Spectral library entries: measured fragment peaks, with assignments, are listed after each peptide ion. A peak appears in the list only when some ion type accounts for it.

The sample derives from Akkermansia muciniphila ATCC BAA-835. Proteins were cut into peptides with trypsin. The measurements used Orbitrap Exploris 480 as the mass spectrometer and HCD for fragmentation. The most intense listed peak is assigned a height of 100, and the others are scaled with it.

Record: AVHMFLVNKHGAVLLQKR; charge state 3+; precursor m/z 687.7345
110.071 : 92 (immonium H)
120.081 : 25 (immonium F)
143.118 : 17 (a2)
175.119 : 33 (y1)
269.107 : 22 (internal-HM)
290.161 : 19 (b3-18)
308.172 : 74 (b3)
439.214 : 22 (b4)
511.317 : 58 (y9^2)
631.033 : 100 (y16^3)
657.442 : 18 (y5)
738.464 : 24 (y13^2)
756.511 : 18 (y6)
811.998 : 67 (y14^2)
827.556 : 17 (y7)
877.519 : 71 (y15^2)
884.570 : 89 (y8)
946.051 : 22 (y16^2)
1021.626 : 38 (y9)
Confidence: 99%

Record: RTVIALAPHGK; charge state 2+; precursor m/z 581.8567
110.071 : 10 (immonium H)
129.102 : 6 (y1-18)
147.112 : 4 (y1)
173.129 : 8 (internal-TV-28)
201.123 : 7 (internal-TV)
204.134 : 19 (y2)
207.124 : 9 (internal-PH-28)
235.119 : 13 (internal-PH)
292.139 : 4 (internal-PHG)
314.207 : 3 (internal-TVI)
327.719 : 5 (b6^2)
341.192 : 13 (y3)
363.237 : 9 (b7^2)
420.235 : 13 (y4-18)
438.245 : 31 (y4)
480.292 : 29 (b9^2)
508.804 : 17 (b10^2)
541.346 : 8 (b5)
572.851 : 25 (precursor-18^2)
626.432 : 5 (a6)
654.429 : 24 (b6)
697.472 : 21 (a7)
708.446 : 4 (b7-17)
725.466 : 100 (b7)
822.515 : 8 (b8)
931.583 : 6 (a9)
959.577 : 19 (b9)
Confidence: 99%

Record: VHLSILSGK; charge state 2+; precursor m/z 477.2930
110.071 : 22 (immonium H)
129.102 : 17 (y1-18)
147.113 : 10 (y1)
204.134 : 12 (y2)
209.140 : 18 (a2)
237.134 : 66 (b2)
251.151 : 10 (internal-HL)
291.166 : 28 (y3)
350.218 : 17 (b3)
404.251 : 16 (y4)
427.758 : 100 (y8^2)
604.366 : 42 (y6)
717.451 : 84 (y7)
Confidence: 99%

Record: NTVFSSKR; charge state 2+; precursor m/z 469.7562
120.081 : 4 (immonium F)
173.128 : 6 (internal-TV-28)
175.119 : 9 (y1)
183.113 : 2 (internal-TV-18)
188.103 : 22 (a2)
198.087 : 12 (b2-18)
201.124 : 3 (internal-TV)
216.098 : 23 (b2)
297.155 : 13 (b3-18)
312.677 : 6 (y5^2)
315.167 : 7 (b3)
362.210 : 8 (y6^2)
390.246 : 5 (y3)
403.731 : 2 (y7-18^2)
412.736 : 6 (y7^2)
460.751 : 9 (precursor-18^2)
461.245 : 10 (precursor-17^2)
477.278 : 27 (y4)
606.335 : 3 (y5-18)
607.325 : 4 (y5-17)
624.346 : 100 (y5)
706.388 : 2 (y6-17)
723.414 : 55 (y6)
824.462 : 4 (y7)
Confidence: 99%